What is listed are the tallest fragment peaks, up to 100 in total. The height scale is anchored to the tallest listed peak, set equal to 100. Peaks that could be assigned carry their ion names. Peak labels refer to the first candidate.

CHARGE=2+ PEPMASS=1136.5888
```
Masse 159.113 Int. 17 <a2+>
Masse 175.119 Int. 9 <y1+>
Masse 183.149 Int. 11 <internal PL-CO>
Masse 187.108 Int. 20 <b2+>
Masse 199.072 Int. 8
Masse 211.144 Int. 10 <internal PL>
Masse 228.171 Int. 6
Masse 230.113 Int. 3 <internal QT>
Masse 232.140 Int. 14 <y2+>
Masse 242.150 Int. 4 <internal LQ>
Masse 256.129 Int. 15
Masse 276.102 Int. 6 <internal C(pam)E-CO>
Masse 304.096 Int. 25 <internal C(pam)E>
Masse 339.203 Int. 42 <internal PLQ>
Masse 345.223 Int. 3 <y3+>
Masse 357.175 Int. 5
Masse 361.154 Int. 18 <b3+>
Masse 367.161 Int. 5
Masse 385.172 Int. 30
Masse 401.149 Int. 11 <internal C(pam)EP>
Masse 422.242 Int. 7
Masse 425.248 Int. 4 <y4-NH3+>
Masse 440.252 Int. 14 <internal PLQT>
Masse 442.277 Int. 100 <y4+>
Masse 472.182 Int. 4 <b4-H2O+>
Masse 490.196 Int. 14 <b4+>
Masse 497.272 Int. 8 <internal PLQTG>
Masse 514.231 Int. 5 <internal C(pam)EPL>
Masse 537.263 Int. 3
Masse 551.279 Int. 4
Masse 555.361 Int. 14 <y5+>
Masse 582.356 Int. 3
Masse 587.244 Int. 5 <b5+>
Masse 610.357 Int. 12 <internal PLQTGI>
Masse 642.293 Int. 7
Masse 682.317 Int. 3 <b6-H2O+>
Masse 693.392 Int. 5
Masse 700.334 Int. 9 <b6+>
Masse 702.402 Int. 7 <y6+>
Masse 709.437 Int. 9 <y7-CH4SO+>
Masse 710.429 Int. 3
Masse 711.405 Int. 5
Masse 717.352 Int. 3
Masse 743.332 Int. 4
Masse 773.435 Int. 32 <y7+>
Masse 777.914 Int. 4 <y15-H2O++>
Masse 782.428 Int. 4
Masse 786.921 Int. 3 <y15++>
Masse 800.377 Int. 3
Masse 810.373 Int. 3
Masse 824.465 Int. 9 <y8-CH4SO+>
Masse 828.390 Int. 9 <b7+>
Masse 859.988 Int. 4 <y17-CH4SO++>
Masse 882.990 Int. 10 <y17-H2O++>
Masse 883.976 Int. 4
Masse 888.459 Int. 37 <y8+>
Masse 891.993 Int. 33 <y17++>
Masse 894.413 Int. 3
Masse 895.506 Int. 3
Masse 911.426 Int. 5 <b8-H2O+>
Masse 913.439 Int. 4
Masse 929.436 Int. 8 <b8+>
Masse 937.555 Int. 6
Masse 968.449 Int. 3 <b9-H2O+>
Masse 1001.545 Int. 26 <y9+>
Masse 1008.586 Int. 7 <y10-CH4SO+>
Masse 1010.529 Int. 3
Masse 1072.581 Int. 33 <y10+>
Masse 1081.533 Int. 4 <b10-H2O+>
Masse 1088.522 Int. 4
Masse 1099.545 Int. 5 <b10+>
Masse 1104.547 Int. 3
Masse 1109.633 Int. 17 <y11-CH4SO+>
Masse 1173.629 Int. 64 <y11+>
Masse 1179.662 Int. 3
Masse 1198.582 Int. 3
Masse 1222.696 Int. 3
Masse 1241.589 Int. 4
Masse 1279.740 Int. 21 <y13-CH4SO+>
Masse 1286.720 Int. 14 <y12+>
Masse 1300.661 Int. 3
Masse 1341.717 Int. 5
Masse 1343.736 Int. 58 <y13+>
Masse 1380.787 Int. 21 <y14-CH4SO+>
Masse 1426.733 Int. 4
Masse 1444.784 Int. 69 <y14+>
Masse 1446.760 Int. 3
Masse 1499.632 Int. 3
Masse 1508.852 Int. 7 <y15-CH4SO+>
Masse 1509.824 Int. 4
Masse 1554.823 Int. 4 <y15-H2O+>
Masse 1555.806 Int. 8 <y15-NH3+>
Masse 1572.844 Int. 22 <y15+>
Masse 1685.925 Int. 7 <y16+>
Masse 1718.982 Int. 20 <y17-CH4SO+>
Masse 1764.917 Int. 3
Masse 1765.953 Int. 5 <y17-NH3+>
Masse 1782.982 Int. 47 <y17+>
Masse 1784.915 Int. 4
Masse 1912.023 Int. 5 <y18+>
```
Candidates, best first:
  SVC(pam)EPLQTGITAIDAM(ox)IPIGR 90%
Mods: propionamide on C3 and oxidation on M16
Calculated mass: 2271.1603 Da
Error: +1.2 ppm
Backbone bonds with an ion: 19 of 20
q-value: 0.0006
Precursor neutral mass: 2271.163 Da
Residues whose order the peaks leave open: S1-V2

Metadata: Taxon: Ectocarpus siliculosus. Recorded for this sample: strain: Ec32; material: histones from isolated nuclei; extract: acid-extracted histones, SDS-PAGE gel band, protease digest. Enzyme used for proteolysis: trypsin. Setup: Q Exactive HF-X, HCD.